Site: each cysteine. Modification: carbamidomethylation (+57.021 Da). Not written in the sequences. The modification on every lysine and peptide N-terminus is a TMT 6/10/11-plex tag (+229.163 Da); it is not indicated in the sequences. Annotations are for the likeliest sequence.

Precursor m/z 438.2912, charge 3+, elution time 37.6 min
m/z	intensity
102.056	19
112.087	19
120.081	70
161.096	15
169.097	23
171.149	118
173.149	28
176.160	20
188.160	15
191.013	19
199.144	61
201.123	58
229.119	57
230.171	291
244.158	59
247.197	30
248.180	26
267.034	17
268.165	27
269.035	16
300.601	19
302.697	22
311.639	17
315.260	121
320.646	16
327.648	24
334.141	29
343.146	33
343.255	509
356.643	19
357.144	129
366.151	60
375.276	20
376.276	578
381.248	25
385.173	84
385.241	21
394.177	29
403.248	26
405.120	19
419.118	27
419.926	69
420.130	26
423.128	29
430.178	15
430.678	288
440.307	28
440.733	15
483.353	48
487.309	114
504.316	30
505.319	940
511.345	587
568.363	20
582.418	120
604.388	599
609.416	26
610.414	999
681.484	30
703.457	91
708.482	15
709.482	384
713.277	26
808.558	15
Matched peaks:
610.414  b4
505.319  y2
604.388  y3
511.345  b3
376.276  y1
343.255  b1
709.482  b5
230.171  whole tag
315.260  a1
582.418  a4
171.149  internal-VV-28
487.309  y2-18
703.457  y4
199.144  internal-VV
244.158  y2-18^2
201.123  internal-VE-28
229.119  internal-VE
483.353  a3
681.484  a5
440.307  b2
268.165  internal-PAV
169.097  internal-PA
302.697  y3^2
102.056  immonium E
808.558  b6
Peptide candidates:
1) IPAVVVEK, very strong, 99%
PTMs: only the fixed ones; Molecular formula: C56[13C]8H111N11[15N]2O15; Mass error: -1.1 ppm; Bond coverage: 7 of 7; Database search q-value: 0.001; From protein: Cytoplasmic dynein 1 light intermediate chain 1 (Dync1li1, Q8R1Q8); Position in protein: 311-318; Protein's organism: Mus musculus; Precursor neutral mass: 1311.852 Da; Residues whose order the peaks leave open: none

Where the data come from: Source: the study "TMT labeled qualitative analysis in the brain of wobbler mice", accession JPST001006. The material is from Mus musculus. Recorded for this sample: material: brain; tmt mix: wobbler and wild type; fraction: 5. Digestion of the proteins employed trypsin. MS instrument: Q Exactive.